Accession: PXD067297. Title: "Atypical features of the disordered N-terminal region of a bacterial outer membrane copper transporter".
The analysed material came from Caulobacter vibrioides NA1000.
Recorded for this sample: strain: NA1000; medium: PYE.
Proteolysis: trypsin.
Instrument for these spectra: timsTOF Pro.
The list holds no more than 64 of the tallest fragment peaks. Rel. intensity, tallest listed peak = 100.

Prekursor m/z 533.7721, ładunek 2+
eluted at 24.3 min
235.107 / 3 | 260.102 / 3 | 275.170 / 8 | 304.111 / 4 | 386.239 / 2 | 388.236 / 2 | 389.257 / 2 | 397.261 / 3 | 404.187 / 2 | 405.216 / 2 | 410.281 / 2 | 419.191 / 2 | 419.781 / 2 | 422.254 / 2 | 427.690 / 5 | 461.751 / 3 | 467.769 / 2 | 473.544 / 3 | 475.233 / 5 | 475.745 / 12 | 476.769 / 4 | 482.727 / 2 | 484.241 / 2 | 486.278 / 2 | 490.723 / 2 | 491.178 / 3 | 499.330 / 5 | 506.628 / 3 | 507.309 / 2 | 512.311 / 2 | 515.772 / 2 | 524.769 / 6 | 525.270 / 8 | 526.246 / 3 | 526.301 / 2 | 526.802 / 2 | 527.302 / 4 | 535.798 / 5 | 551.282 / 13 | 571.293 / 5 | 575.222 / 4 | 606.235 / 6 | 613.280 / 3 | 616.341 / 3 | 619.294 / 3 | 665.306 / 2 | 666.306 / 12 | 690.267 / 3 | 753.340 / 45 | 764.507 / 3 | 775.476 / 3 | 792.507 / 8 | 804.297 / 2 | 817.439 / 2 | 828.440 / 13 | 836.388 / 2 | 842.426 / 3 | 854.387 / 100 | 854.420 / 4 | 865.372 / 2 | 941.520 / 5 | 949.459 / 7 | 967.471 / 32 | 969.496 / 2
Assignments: y3 at 275.170; int TSD at 304.111; y8-NH3^2 at 419.191; y8^2 at 427.690; y9-H2O^2 at 475.233; y9^2 at 484.241; p-H2O^2 at 524.769; p-H2O^2 isotope at 525.270; y5 at 551.282; y6 at 666.306; y7 at 753.340; y8-H2O at 836.388; y8 at 854.387; y9-H2O at 949.459; y9 at 967.471
Match: VLTSDFEGAK
Confidence: 99%
Theoretical neutral mass: 1065.5342 Da | Matched intensity: 60% | Protein: Two-component response regulator (CCNA_02783, A0A0H3CD37) | Position in protein: 322-331 | Taxon: Caulobacter vibrioides | Measured neutral mass: 1065.530 Da | Residues the ladder does not order: F6-E7, G8-K10